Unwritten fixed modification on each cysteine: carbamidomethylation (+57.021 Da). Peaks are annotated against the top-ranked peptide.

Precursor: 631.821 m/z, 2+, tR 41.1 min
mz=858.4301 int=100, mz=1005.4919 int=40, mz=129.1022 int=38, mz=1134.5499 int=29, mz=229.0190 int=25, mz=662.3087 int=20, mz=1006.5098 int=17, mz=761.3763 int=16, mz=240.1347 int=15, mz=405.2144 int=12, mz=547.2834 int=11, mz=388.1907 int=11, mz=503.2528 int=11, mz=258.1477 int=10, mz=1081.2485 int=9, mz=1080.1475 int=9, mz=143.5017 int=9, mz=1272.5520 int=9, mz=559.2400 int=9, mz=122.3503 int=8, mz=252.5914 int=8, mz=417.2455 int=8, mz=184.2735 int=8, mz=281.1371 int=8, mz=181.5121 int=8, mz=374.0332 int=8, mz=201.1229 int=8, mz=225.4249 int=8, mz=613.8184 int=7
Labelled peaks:
- 547.2834: y5+
- 662.3087: y6+ +D
- 761.3763: y7+ +V
- 858.4301: y8+ +P
- 1005.4919: y9+ +F
- 503.2528: y9++
- 1134.5499: y10+ +E
- 258.1477: b2+ +KE
- 405.2144: b3+ +F
- 240.1347: b2-H2O+
- 388.1907: b3-NH3+
Assignment: KEFPVDVEGSR, very high
Modifications: none | Molecular formula: C55H87N15O19 | Monoisotopic mass: 1261.6303 Da | Share of listed intensity explained: 58% | Taxon: Homo sapiens | Measured neutral mass: 1261.627 Da | Order not shown by the fragments: V7-R11

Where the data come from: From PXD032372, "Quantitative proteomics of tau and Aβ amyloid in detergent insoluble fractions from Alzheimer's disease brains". The sample was taken from Homo sapiens. Sample details: material: frontal cortex; clinical group: Alzheimer's disease. The protease used was trypsin. Setup: Orbitrap Eclipse, HCD.